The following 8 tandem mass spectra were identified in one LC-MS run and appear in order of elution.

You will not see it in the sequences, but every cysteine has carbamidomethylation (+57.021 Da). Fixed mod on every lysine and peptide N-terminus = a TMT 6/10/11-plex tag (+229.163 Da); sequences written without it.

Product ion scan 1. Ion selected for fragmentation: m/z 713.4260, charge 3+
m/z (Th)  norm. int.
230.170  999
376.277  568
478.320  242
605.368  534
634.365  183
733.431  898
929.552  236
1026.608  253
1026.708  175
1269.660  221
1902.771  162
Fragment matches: [(376.277, "y1 +K"), (634.365, "y3 +EE"), (733.431, "y4 +V"), (929.552, "y6 +PV"), (1026.608, "y7 +P"), (605.368, "b7^2+"), (230.170, "cleaved tag")]
Proposed peptide: VKPAEEPPVVEEK 0.90

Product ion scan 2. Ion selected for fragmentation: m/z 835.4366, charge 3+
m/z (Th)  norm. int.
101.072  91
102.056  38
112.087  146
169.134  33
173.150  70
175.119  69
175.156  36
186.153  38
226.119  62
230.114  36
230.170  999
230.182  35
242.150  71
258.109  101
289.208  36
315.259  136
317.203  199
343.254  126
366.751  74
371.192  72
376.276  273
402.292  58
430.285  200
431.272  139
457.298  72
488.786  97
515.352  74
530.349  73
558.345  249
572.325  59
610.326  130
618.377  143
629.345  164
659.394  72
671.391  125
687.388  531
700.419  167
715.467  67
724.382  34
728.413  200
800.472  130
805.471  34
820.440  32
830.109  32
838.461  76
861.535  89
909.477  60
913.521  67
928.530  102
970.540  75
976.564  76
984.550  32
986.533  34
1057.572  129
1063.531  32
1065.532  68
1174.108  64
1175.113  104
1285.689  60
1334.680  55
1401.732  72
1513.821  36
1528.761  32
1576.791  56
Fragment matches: [(376.276, "y1 +K"), (366.751, "y4^2+ +SLR"), (861.535, "y5 +E"), (431.272, "y5^2+"), (976.564, "y6 +D"), (488.786, "y6^2+"), (610.326, "y8^2+ +QD"), (1334.680, "y9 +D"), (724.382, "y10^2+ +L"), (1576.791, "y11 +E"), (909.477, "y13^2+ +IQ"), (317.203, "b1 +S"), (430.285, "b2 +L"), (558.345, "b3 +Q"), (687.388, "b4 +E"), (800.472, "b5 +I"), (928.530, "b6 +Q"), (1057.572, "b7 +E"), (1285.689, "b9 +LD"), (1528.761, "b11 +QD"), (515.352, "y2-NH3"), (715.467, "y4-NH3"), (289.208, "a1"), (402.292, "a2"), (530.349, "a3"), (659.394, "a4"), (230.114, "internal QE-CO"), (242.150, "internal LQ"), (258.109, "internal QE"), (371.192, "internal LQE"), (101.072, "immonium Q"), (102.056, "immonium E"), (112.087, "immonium R-NH3"), (230.170, "cleaved tag")]
Proposed peptide: SLQEIQELDQDDESLRK 0.90

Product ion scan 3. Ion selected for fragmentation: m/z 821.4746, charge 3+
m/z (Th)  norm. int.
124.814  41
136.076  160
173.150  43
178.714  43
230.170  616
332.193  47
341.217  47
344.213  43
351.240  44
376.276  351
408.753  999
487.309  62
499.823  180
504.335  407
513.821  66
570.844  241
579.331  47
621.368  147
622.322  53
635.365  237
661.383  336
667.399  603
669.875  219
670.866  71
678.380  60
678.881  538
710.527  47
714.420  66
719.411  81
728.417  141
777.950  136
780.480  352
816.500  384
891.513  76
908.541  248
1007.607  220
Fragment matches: [(376.276, "y1 +K"), (504.335, "y2 +Q"), (667.399, "y3 +Y"), (780.480, "y4 +L"), (908.541, "y5 +Q"), (1007.607, "y6 +V"), (344.213, "b1 +N"), (351.240, "b2^2+ +K"), (816.500, "b3 +D"), (408.753, "b3^2+"), (513.821, "b5^2+ +PL"), (570.844, "b6^2+ +N"), (635.365, "b7^2+ +E"), (678.881, "b8^2+ +S"), (728.417, "b9^2+ +V"), (777.950, "b10^2+ +V"), (487.309, "y2-NH3"), (891.513, "y5-NH3"), (669.875, "b8-H2O^2+"), (719.411, "b9-H2O^2+"), (341.217, "internal VQL"), (136.076, "immonium Y"), (230.170, "cleaved tag")]
Proposed peptide: NKDPLNESVVQLYQK 0.99

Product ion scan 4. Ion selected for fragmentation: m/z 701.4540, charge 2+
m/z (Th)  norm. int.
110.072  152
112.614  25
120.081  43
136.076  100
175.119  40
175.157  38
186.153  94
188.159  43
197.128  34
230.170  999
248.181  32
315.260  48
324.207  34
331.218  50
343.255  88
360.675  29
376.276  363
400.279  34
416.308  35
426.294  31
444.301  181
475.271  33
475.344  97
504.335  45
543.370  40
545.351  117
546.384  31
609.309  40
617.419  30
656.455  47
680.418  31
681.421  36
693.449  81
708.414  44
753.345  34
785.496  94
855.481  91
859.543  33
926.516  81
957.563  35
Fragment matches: [(376.276, "y1 +K"), (504.335, "y2 +Q"), (617.419, "y3 +I"), (859.543, "y5 +LE"), (343.255, "b1 +I"), (444.301, "b2 +T"), (543.370, "b3 +V"), (656.455, "b4 +L"), (785.496, "b5 +E"), (426.294, "b2-H2O"), (315.260, "a1"), (416.308, "a2"), (230.170, "cleaved tag")]
Proposed peptide: ITVLEIQK 0.99

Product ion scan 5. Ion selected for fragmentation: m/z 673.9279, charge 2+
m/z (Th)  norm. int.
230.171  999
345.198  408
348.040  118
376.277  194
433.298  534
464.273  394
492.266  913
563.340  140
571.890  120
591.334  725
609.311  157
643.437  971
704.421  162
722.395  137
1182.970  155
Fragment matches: [(376.277, "y1 +K"), (433.298, "y2 +G"), (643.437, "y4 +PI"), (345.198, "b1 +D"), (492.266, "b2 +F"), (591.334, "b3 +V"), (704.421, "b4 +I"), (464.273, "a2"), (563.340, "a3"), (230.171, "cleaved tag")]
Proposed peptide: DFVIPIGK 0.90

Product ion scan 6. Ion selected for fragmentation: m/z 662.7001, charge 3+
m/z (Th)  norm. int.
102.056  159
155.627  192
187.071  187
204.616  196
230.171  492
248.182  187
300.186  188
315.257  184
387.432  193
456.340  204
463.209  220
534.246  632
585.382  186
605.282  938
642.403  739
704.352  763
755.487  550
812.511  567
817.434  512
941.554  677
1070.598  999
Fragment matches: [(463.209, "y4"), (534.246, "y5 +A"), (605.282, "y6 +A"), (704.352, "y7 +V"), (817.434, "y8 +I"), (456.340, "b2 +LI"), (585.382, "b3 +E"), (642.403, "b4 +G"), (755.487, "b5 +L"), (812.511, "b6 +G"), (941.554, "b7 +E"), (1070.598, "b8 +E"), (315.257, "a1"), (187.071, "internal EG"), (102.056, "immonium E"), (230.171, "cleaved tag")]
Proposed peptide: LIEGLGEEVIVAAACGR 0.99

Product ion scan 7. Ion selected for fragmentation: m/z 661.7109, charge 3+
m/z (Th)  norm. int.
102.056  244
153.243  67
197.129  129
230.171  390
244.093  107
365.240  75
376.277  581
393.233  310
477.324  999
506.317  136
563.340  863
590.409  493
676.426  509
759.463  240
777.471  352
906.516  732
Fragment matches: [(376.277, "y1 +K"), (477.324, "y2 +T"), (590.409, "y3 +L"), (393.233, "b1 +Y"), (506.317, "b2 +I"), (563.340, "b3 +G"), (676.426, "b4 +I"), (777.471, "b5 +T"), (906.516, "b6 +E"), (759.463, "b5-H2O"), (365.240, "a1"), (244.093, "internal EN"), (102.056, "immonium E"), (230.171, "cleaved tag")]
Proposed peptide: YIGITELENMLTK 0.99

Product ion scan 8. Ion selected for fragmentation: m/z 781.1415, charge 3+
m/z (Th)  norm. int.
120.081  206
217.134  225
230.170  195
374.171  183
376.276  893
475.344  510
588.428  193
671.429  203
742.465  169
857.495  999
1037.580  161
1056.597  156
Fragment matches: [(376.276, "y1 +K"), (475.344, "y2 +V"), (588.428, "y3 +L"), (671.429, "b4"), (742.465, "b5 +A"), (857.495, "b6 +D"), (1037.580, "b8-H2O"), (374.171, "internal PFE"), (120.081, "immonium F"), (230.170, "cleaved tag")]
Proposed peptide: LLNTADPTLIPFEVLVK 0.90

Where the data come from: The sample under study is from Danio rerio. Conditions of this sample: material: testis; time: 21 days exposure. Enzymatic digestion was performed using trypsin. Data were collected on Q Exactive.